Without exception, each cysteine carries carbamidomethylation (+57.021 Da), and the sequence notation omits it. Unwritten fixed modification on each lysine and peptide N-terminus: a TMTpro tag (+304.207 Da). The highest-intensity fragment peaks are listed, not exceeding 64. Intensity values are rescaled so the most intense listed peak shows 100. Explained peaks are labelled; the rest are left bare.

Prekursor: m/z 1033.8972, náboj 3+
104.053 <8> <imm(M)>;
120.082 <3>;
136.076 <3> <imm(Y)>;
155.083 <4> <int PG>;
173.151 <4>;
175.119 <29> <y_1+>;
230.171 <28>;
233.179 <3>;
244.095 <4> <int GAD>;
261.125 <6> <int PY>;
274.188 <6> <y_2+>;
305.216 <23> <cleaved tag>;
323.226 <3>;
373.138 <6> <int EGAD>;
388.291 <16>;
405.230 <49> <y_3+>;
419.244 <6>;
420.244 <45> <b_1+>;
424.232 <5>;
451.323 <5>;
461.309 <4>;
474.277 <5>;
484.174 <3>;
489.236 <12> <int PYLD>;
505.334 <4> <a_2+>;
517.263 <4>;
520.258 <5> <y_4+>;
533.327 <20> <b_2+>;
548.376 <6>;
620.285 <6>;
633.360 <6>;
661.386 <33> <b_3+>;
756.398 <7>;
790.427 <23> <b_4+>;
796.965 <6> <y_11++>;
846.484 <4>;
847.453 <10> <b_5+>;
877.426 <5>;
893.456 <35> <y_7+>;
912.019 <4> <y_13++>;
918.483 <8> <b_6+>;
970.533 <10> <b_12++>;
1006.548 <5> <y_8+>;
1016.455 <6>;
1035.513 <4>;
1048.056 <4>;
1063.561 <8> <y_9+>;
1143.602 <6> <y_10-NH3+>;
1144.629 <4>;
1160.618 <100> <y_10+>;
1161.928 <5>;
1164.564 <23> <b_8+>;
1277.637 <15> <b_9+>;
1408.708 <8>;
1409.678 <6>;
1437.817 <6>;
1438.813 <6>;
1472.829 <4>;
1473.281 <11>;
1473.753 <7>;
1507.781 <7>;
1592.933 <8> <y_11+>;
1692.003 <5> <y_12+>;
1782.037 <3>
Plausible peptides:
- DIQEGADMLMVKPGLPYLDMVR: high, 99%
Modifications: only the fixed ones
Formula: C125[13C]14H229N29[15N]4O39S3
Calculated mass: 3098.6464 Da
Matched intensity: 72%
Bond coverage: 18 of 21
Species: Mus musculus
Order not shown by the fragments: D7-M8, P16-L18

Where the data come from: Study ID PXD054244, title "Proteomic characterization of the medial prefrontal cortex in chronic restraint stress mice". The sample material stems from Mus musculus. Sample conditions: material: medial prefrontal cortex. Protein digestion was performed with trypsin. The mass spectrometer used for acquisition was Orbitrap Fusion Lumos.